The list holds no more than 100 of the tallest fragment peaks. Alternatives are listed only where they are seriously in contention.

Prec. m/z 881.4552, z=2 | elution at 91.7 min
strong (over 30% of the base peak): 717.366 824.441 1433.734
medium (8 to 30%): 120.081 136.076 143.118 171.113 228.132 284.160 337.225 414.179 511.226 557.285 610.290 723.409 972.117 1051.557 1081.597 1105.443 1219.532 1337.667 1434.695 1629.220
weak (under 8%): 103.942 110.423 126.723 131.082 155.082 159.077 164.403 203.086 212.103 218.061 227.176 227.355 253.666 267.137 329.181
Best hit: AVGTPGGGGGGAVPGISAMSR[+6.0201] (0.90)
Mods: a heavy SILAC label on R21; Elemental formula: C66[13C]6H122N24O25S; Calculated mass: 1760.8935 Da; Explained intensity: 54%; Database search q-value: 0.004; Protein match: Protein PRRC2A (PRRC2A, P48634); Position in protein: 1350-1370; Observed mass: 1760.896 Da; Residues whose order the peaks leave open: A1-V2, P5-G10, G11-V13, P14-I16, S17-R21
Fragment assignments:
m/z 131.082: internal-GT-CO
m/z 143.118: a2
m/z 155.082: internal-PG
m/z 159.077: internal-GT
m/z 171.113: b2
m/z 203.086: internal-AM
m/z 212.103: internal-PGG
m/z 228.132: b3
m/z 329.181: b4
m/z 557.285: y5
m/z 717.366: y17++
m/z 824.441: y8
m/z 1051.557: y11
m/z 1433.734: y17

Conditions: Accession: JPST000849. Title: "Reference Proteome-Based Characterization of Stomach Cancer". The sample was prepared from Homo sapiens. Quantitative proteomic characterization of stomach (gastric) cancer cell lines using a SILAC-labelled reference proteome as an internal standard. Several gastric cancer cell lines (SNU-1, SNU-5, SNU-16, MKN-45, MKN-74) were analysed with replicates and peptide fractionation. The sample: strain: MKN-74; material: cells; health: stomach cancer; fraction: fraction 7. The protease here was trypsin. The instrument in this experiment was Q Exactive; ions were fragmented by HCD.